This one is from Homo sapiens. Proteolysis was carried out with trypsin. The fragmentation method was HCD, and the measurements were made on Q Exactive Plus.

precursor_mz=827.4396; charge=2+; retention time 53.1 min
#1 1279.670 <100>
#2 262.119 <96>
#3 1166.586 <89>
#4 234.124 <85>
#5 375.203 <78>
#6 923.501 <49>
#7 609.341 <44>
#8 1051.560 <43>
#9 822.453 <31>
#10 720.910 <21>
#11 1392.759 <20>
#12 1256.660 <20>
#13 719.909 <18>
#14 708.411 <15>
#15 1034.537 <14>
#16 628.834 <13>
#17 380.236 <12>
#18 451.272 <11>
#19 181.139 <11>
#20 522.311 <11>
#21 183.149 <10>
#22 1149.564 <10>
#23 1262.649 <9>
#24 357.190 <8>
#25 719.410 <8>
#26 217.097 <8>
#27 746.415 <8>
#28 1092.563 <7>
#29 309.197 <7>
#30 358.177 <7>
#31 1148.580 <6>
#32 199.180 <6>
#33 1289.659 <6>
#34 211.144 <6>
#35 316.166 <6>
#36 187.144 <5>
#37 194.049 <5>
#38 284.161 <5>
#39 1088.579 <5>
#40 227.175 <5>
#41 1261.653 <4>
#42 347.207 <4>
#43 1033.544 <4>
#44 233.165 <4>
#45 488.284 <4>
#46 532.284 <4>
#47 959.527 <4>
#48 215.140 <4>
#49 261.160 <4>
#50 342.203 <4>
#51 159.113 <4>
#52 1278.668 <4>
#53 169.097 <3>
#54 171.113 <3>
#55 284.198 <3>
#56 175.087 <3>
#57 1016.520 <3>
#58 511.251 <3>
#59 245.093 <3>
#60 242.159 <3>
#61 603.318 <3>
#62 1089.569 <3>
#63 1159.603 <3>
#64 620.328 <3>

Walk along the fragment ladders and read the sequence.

The 2+ precursor at m/z 827.4396 corresponds to a neutral mass of 1652.865 Da.

y series | from C-terminus | start H2O + H+ (19.018):
y1 181.139: +162.121 = R(+6.02)
y2 309.197: +128.058 = Q
y3 380.236: +71.039 = A
y4 451.272: +71.036 = A
y5 522.311: +71.039 = A
y6 609.341: +87.030 = S
y7 708.411: +99.070 = V
y8 822.453: +114.042 = N
y9 923.501: +101.048 = T
y10 1051.560: +128.059 = Q
y11 1166.586: +115.026 = D
y12 1279.670: +113.084 = L/I
y13 1392.759: +113.089 = L/I
From the last y ion to the intact peptide (MH+): 261.11 = a gap that could be F + N

Reading from the N-terminal end, the b series starts at a proton (1.007):
b2 262.119: +261.112 = a gap that could be F + N
b3 375.203: +113.084 = L/I
b4 488.284: +113.081 = L/I
b5 603.318: +115.034 = D

These steps get as far as <gap 261.112>LLDQTNVSAAAQR[Label:13C(6)], leaving the gaps open. Leu and Ile weigh the same, so both are written L.

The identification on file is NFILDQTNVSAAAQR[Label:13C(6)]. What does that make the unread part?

261.112: NF, 261.111 by calculation
Calculated mass 1652.858 Da; observed 1652.865 Da.

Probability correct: 0.99
Peak identities:
| m/z | ion |
|---|---|
| 181.14 | y1 |
| 199.18 | internal IL-CO |
| 227.18 | internal IL |
| 233.17 | internal FI-CO |
| 234.12 | a2 |
| 245.09 | b2-NH3 |
| 261.16 | internal FI |
| 262.12 | b2 |
| 309.20 | y2 |
| 342.20 | internal ILD |
| 347.21 | a3 |
| 357.19 | b3-H2O |
| 358.18 | b3-NH3 |
| 375.20 | b3 |
| 380.24 | y3 |
| 451.27 | y4 |
| 488.28 | b4 |
| 522.31 | y5 |
| 603.32 | b5 |
| 609.34 | y6 |
| 708.41 | y7 |
| 822.45 | y8 |
| 923.50 | y9 |
| 1033.54 | y10-H2O |
| 1034.54 | y10-NH3 |
| 1051.56 | y10 |
| 1148.58 | y11-H2O |
| 1149.56 | y11-NH3 |
| 1166.59 | y11 |
| 1261.65 | y12-H2O |
| 1262.65 | y12-NH3 |
| 1279.67 | y12 |
| 1392.76 | y13 |